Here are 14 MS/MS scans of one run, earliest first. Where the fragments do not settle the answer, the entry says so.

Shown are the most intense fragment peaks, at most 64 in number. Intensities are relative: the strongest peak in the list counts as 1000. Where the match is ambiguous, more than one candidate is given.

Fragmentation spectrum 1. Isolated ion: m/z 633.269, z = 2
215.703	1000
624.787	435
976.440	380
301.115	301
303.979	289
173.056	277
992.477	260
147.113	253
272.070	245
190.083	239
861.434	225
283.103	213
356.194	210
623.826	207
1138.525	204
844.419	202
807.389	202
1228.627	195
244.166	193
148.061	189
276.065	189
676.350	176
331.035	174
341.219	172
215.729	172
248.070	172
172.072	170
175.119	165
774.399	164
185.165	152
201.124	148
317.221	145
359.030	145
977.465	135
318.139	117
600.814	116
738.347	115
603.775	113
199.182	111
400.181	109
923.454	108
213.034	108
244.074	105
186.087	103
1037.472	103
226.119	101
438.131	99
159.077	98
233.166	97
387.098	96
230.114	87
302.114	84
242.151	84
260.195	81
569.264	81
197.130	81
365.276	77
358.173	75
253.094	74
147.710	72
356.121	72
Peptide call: EC[Carbamidomethyl]DSDDNLGIK
P(correct): 0.90
Elemental formula: C49H80N14O23S
Matched intensity: 17%
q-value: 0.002
Protein match: E3 SUMO-protein ligase ZNF451 (ZNF451, E1BGM1)
Measured neutral mass: 1264.523 Da
Matched peaks: y1 (147.11); y2 (260.20); b2-18 (272.07); y3 (317.22); b3-18 (387.10); y7 (774.40); y8-17 (844.42); y8 (861.43); y9 (976.44)

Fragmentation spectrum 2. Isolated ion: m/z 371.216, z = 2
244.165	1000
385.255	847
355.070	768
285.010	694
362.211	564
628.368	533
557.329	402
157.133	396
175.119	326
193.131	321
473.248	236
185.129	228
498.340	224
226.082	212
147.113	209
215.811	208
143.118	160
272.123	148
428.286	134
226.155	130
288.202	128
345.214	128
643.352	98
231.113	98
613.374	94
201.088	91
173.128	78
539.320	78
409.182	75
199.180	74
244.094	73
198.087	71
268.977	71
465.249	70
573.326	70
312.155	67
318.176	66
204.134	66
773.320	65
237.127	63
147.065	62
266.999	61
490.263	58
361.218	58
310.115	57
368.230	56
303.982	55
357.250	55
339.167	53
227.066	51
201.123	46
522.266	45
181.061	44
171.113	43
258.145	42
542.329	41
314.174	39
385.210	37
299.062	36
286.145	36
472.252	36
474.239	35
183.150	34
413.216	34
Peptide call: not identified
Measured neutral mass: 740.417 Da
Seems to contain ions of: LAEALPK (2+, m/z 371.23): y1 (147.11); b2 (185.13); y2 (244.17); y3 (357.25); b4 (385.21); y4 (428.29); y5 (557.33); y6 (628.37)

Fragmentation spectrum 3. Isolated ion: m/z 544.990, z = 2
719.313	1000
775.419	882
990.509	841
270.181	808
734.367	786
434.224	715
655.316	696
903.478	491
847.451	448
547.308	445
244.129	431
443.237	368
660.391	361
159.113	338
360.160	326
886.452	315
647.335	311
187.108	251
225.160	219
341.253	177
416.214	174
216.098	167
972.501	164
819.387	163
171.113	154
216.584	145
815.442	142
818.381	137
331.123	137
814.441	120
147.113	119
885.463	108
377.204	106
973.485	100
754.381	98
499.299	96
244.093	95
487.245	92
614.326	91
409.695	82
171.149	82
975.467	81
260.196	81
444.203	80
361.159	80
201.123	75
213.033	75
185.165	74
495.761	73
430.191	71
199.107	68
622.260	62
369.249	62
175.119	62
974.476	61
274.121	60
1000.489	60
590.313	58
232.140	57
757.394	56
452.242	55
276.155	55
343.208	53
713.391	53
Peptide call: none found
Measured neutral mass: 1087.965 Da
Seems to contain ions of: LGVVPNM[Oxidation]EGR (2+, m/z 544.28): b2 (171.11); y1 (175.12); y2 (232.14); b3 (270.18); b4 (369.25); y5 (622.26); y6 (719.31); y7 (818.38); y9 (974.48)

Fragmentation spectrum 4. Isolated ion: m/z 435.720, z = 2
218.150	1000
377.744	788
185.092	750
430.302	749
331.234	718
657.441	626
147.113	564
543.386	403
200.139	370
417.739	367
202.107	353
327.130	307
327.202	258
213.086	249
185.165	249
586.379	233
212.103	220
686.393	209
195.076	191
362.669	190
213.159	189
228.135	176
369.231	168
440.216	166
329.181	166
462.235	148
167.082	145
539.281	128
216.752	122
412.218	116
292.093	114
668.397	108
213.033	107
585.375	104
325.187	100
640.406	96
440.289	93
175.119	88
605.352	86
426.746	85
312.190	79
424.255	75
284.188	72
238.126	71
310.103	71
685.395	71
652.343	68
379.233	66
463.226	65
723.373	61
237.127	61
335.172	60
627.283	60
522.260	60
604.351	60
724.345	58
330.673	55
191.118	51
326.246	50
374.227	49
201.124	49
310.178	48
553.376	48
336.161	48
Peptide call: none found
Measured neutral mass: 869.425 Da
Seems to contain ions of: DPNIVIAK (2+, m/z 435.26): y1 (147.11); b2 (213.09); y2 (218.15); b3 (327.13); y3 (331.23); y4 (430.30); b4 (440.22); b5 (539.28); y5 (543.39)

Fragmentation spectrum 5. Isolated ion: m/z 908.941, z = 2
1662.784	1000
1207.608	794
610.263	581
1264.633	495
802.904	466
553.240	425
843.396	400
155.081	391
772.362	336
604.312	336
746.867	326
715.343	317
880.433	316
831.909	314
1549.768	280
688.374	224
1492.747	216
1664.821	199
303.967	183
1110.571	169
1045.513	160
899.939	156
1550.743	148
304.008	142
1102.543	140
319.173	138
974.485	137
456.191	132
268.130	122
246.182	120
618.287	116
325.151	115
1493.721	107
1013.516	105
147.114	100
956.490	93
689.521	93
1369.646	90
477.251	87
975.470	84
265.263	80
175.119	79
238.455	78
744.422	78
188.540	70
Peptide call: no reliable match
Measured neutral mass: 1815.867 Da

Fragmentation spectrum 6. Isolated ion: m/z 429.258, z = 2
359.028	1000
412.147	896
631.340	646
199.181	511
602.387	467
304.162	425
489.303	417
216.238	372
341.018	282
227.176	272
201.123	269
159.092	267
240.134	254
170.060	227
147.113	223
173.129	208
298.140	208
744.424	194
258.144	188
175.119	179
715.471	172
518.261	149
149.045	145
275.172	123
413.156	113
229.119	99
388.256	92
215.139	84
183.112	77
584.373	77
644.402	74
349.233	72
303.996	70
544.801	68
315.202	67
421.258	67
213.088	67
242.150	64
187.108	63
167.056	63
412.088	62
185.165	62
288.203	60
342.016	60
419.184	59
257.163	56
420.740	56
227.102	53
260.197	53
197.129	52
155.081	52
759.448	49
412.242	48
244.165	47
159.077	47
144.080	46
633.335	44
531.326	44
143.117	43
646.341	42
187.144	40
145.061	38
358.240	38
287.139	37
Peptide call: ILLVDER
P(correct): 0.95
Elemental formula: C38H68N10O12
Matched intensity: 24%
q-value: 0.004
Protein match: CCR4-NOT transcription complex subunit 1 (CNOT1, F1MHU9)
Measured neutral mass: 856.501 Da
Matched peaks: y1 (175.12); a2 (199.18); b2 (227.18); y2-17 (287.14); y2 (304.16); y3 (419.18); precursor-17(2+) (420.74); y4 (518.26); y5 (631.34); y6 (744.42)

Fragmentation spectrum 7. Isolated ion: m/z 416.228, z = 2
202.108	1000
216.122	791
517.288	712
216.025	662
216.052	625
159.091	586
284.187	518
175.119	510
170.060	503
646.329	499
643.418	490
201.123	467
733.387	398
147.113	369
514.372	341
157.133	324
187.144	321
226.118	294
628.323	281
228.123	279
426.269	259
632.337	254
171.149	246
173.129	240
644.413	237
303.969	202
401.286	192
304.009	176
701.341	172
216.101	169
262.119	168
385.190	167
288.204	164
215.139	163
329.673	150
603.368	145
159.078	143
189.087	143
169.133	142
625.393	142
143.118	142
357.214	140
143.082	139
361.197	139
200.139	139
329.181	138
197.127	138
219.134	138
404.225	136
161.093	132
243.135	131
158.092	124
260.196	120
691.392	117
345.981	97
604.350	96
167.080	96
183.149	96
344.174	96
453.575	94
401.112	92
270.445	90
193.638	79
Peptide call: TVNGVWR
P(correct): 0.50
Runners-up: another sequence or form - 0.50
Measured neutral mass: 830.441 Da
Matched peaks: y1-17 (158.09); imm W (159.09); a2 (173.13); y1 (175.12); b2 (201.12); y2-17 (344.17); y2 (361.20); y4 (517.29)

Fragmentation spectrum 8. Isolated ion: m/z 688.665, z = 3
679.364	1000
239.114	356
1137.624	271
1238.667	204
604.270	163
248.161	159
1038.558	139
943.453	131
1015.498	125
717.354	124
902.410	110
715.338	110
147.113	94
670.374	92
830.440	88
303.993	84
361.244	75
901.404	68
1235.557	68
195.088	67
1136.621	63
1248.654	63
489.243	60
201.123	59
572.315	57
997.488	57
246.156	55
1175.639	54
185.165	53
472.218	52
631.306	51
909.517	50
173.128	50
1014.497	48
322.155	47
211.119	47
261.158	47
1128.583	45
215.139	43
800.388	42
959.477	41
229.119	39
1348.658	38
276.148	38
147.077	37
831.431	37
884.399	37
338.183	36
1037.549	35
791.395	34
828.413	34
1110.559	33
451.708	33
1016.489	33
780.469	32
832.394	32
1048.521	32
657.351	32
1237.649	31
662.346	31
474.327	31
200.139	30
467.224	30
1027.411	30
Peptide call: no confident match
Measured neutral mass: 2062.973 Da

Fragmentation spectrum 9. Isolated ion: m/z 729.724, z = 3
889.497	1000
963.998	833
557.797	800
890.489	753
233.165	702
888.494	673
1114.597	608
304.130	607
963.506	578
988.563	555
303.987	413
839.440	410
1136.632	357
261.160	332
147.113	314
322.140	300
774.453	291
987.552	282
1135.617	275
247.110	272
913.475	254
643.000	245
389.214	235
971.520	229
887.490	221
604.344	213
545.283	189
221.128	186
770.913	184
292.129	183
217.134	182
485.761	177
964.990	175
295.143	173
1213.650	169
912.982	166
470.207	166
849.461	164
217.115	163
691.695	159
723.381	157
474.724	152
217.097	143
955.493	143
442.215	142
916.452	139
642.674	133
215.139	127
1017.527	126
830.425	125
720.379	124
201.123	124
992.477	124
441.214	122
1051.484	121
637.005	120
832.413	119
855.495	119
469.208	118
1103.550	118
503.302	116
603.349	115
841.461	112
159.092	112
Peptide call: not identified
Measured neutral mass: 2186.150 Da

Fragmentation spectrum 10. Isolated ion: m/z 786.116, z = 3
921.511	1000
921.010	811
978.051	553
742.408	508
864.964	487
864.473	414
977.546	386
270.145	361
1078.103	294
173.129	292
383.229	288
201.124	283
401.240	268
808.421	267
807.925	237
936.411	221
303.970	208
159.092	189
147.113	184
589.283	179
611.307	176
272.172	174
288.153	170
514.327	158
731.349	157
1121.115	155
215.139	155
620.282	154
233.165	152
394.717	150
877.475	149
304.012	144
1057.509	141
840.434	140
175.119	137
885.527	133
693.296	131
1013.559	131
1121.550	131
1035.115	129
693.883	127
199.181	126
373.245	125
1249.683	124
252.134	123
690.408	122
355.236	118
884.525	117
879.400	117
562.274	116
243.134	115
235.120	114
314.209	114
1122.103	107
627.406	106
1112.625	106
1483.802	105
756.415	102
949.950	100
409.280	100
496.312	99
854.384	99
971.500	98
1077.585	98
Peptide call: none found
Measured neutral mass: 2355.326 Da

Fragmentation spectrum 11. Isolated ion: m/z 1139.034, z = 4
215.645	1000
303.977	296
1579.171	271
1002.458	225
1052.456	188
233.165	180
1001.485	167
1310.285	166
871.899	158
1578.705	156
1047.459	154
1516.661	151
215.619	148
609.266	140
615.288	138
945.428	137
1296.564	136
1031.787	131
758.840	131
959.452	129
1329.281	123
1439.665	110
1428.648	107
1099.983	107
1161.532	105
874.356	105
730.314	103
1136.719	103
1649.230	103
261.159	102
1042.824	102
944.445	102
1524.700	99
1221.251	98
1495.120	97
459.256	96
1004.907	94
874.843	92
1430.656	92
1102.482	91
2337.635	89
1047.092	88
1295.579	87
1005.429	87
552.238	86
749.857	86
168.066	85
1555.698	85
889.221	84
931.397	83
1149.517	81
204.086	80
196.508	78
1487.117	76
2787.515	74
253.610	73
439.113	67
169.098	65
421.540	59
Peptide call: unknown
Measured neutral mass: 4552.107 Da

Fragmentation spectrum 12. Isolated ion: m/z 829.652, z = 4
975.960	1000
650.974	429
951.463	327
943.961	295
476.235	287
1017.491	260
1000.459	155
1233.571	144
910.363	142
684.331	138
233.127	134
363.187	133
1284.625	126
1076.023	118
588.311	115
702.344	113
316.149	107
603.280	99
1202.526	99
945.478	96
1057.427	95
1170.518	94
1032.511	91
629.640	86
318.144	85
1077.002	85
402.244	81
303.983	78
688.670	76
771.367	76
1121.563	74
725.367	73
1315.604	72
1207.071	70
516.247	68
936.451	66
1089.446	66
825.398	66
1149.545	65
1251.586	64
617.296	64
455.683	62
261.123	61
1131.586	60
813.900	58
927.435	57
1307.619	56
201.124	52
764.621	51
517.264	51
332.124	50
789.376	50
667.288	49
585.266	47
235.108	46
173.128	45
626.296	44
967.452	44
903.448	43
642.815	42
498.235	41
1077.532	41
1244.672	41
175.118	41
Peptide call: unassigned
Measured neutral mass: 3314.579 Da

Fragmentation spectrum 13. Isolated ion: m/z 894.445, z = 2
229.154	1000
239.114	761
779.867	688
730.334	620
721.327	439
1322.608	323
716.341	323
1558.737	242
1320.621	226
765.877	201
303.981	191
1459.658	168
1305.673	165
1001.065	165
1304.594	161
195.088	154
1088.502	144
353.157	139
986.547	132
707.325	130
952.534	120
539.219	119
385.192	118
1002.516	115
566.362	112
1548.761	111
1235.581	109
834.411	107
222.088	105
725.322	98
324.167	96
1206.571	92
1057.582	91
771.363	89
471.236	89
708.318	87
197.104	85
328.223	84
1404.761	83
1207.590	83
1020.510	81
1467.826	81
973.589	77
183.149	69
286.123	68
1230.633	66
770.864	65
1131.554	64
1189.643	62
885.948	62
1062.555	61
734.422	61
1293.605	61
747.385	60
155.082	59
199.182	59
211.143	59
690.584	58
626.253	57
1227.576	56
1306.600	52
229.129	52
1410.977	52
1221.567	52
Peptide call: none found
Measured neutral mass: 1786.875 Da

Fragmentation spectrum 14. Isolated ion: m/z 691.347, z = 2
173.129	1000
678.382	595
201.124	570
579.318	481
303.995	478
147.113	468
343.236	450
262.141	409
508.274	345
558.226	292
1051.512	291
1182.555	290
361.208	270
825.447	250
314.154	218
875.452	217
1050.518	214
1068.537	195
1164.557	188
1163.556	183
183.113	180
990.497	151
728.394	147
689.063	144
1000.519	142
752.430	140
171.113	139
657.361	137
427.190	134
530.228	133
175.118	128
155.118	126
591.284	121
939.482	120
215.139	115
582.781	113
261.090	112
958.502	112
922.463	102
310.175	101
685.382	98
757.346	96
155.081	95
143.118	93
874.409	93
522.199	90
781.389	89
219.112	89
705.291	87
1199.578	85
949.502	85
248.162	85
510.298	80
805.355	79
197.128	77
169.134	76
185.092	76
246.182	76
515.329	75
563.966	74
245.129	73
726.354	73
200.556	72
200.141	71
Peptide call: unknown
Measured neutral mass: 1380.679 Da

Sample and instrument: organism=Bos taurus. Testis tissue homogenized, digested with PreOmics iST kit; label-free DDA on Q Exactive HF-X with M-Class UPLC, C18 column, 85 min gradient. Sample conditions: material: testes parenchyma. Enzymatic digestion was performed using trypsin. The method of fragmentation was HCD.